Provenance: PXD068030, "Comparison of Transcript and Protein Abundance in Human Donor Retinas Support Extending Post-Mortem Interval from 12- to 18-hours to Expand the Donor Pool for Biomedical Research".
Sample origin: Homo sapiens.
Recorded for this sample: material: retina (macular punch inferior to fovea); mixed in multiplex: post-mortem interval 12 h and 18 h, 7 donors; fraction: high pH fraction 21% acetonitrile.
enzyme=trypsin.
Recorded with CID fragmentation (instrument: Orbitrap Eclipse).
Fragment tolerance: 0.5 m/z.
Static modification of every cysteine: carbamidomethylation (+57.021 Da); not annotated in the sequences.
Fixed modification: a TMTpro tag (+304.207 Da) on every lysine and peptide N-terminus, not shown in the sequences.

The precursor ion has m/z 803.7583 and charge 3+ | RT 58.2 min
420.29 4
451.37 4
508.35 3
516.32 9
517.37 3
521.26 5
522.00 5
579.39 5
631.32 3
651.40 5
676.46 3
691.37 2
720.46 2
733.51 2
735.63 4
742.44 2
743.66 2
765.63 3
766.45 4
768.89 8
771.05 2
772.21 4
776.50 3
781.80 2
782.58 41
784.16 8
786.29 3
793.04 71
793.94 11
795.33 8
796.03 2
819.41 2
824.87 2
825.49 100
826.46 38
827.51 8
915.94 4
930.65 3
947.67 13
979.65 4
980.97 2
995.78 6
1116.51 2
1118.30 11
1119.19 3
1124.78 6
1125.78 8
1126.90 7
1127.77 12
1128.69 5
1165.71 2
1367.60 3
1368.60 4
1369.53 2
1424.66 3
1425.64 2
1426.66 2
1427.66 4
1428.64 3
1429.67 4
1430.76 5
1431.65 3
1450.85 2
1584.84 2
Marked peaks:
420.29 → b1
516.32 → y4
517.37 → y4 13C
631.32 → y5
720.46 → b4
735.63 → b8++
793.04 → b9++
796.03 → y11++
819.41 → b5
825.49 → y7
826.46 → y7 13C
947.67 → b12++
1118.30 → b15++
1584.84 → b9
Suggested sequence: DGENVSMKDPPDLLDR
Confidence: 0.99
Modified residues: only the fixed ones
Theoretical neutral mass: 2408.2503 Da
Precursor mass error: +1.2 ppm
Protein: Spermatid perinuclear RNA-binding protein (STRBP, Q96SI9)
Protein positions: 177-192
Protein's organism: Homo sapiens
Residues the ladder does not order: G2-N4, S6-K8, L13-D15